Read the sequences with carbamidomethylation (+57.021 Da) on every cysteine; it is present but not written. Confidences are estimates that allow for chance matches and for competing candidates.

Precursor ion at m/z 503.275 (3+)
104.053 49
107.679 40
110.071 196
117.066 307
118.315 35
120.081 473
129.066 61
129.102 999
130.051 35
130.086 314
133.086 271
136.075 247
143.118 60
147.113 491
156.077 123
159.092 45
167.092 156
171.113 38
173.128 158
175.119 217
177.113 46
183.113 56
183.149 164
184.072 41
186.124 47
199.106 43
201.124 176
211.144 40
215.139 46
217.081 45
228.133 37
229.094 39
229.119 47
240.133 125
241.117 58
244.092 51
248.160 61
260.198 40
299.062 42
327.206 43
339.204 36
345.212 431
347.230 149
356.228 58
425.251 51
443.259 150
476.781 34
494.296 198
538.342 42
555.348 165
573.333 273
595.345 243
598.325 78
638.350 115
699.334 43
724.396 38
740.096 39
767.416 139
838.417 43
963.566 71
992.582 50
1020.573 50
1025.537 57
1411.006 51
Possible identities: {"KQVSINNETFSLK": "secure, 99%"}
Mods: none; Calculated monoisotopic mass: 1506.8042 Da; Intensity explained: 42%; Cleavages seen: 9 of 12; Observed mass: 1506.803 Da; Residues whose order the peaks leave open: K1-V3, I5-N6
Annotation: y1 (147.113); y2 (260.198); y3 (347.230); y4 (494.296); y5 (595.345); y6 (724.396); y7 (838.417); b3 (356.228); b4 (443.259); y1-H2O (129.102); y1-NH3 (130.086); b2-NH3 (240.133); b2-H2O++ (120.081); b3-NH3 (339.204); b4-H2O (425.251); b5-H2O (538.342)

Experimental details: Sample details: organism: Helicobacter pylori. Protein digestion was performed with trypsin.